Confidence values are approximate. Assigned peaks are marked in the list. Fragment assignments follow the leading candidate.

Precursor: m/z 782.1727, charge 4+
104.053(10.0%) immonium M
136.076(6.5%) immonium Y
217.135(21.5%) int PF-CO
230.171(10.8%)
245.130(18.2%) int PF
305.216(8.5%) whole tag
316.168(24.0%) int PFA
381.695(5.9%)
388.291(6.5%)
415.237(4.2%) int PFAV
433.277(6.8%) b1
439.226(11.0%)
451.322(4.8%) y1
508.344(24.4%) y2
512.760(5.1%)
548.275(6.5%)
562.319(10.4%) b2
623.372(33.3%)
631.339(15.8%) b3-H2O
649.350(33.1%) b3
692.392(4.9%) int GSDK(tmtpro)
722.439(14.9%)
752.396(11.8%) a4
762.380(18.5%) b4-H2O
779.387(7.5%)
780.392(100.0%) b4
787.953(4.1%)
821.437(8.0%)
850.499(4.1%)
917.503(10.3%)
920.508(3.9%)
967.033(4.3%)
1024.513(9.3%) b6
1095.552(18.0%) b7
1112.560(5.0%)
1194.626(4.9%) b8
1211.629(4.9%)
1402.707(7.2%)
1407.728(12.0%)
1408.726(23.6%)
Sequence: (tmtpro)-QESMPFAVVGSDK(tmtpro)EYQVNGK(tmtpro), 90%
Calculated mass: 3124.6685 Da; Error: -2.2 ppm; Matched intensity: 65%; Backbone bonds with an ion: 9 of 19; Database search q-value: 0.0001; From protein: Neuronal-specific septin-3 (Septin3, Q9Z1S5); Protein positions: 256-275; Taxon: Mus musculus; Observed mass: 3124.662 Da; Residues the ladder does not order: P5-F6, V9-N18

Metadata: Species sampled: Mus musculus. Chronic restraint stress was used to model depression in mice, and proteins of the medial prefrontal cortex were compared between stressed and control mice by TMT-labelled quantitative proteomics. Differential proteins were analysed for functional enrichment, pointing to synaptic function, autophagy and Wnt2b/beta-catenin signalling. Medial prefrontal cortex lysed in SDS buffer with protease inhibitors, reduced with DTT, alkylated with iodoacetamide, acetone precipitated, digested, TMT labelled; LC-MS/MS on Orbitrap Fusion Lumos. Experimental condition: material: medial prefrontal cortex. Proteolysis: trypsin. Mass spectrometer used: Orbitrap Fusion Lumos.